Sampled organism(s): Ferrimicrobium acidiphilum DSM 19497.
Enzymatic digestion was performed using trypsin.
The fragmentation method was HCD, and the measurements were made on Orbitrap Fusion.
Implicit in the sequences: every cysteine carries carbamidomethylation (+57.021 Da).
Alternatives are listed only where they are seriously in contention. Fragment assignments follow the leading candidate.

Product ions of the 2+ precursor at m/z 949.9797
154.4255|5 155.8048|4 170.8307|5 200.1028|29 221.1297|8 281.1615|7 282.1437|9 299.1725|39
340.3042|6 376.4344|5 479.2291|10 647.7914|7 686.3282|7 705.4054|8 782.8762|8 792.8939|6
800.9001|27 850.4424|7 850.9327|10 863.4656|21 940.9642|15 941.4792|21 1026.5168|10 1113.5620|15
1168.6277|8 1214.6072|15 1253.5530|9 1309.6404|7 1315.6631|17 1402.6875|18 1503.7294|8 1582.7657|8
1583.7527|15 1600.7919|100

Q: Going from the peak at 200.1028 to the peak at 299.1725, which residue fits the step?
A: The spacing of 99.0697 matches valine (V), whose residue mass is 99.0684.

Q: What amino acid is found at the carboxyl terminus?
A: Lysine (K)

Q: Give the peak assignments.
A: y4 at 479.2291; y6 at 705.4054; y8 at 863.4656; y9 at 1026.5168; y10 at 1113.5620; y11 at 1214.6072; y12 at 1315.6631; y13 at 1402.6875; y14 at 1503.7294; y15 at 1600.7919; y15^2 at 800.9001; y16^2 at 850.4424; b2 at 200.1028; b3 at 299.1725; y15-18 at 1582.7657; y15-17 at 1583.7527; b3-18 at 281.1615; b3-17 at 282.1437; precursor-18^2 at 940.9642; precursor-17^2 at 941.4792

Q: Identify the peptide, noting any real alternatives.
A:
#1 QAVPTSTTSYGTIINSMK - high, 99%